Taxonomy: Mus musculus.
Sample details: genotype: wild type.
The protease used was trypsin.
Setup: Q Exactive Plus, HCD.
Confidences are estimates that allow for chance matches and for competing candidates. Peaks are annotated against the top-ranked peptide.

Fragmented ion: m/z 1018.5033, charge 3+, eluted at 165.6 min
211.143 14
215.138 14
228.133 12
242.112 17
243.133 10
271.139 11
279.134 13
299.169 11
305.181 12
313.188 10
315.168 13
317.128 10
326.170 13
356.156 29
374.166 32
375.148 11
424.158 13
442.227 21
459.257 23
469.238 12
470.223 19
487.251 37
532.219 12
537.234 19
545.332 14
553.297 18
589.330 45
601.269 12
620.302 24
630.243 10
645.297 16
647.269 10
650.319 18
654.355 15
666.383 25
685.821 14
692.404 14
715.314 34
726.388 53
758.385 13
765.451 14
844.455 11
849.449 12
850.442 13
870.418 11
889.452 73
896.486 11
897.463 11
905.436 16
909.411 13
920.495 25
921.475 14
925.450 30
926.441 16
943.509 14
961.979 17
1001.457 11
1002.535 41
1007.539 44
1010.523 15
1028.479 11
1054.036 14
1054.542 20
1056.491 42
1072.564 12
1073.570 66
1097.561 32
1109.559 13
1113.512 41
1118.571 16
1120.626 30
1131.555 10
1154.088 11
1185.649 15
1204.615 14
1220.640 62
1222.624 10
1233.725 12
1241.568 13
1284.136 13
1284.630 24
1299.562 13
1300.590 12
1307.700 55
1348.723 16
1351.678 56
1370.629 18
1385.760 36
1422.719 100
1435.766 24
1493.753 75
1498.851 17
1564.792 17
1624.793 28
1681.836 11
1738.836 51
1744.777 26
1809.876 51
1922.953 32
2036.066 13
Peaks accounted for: 589.330 (y6), 726.388 (y7), 889.452 (y8), 1002.535 (y9), 1073.570 (y10), 1220.640 (y11), 1351.678 (y12), 1422.719 (y13), 1493.753 (y14), 1624.793 (y15), 1738.836 (y16), 1809.876 (y17), 905.436 (y17^2), 1922.953 (y18), 961.979 (y18^2), 1054.036 (y20^2), 1284.136 (y24^2), 374.166 (b4), 487.251 (b5), 1109.559 (y21-NH3^2), 242.112 (b3-H2O), 356.156 (b4-H2O), 469.238 (b5-H2O), 470.223 (b5-NH3), 459.257 (a5), 228.133 (int NI), 271.139 (int AQA), 299.169 (int LAN), 313.188 (int QAL), 315.168 (int SNI), 317.128 (int ANM), 1054.542 (y20^2 13C), 1284.630 (y24^2 13C)
Peptide call: ATSNIC(cam)TAQALLANMAAMFAIYHGSQGLK, probability 0.99
Calculated monoisotopic mass: 3052.4933 Da
Share of listed intensity explained: 48%
Protein: Glycine dehydrogenase (decarboxylating), mitochondrial (Gldc, Q91W43)
Organism: Mus musculus
Stretches of unproven order: A1-N4, C6-Q9, A10-L11, G24-K29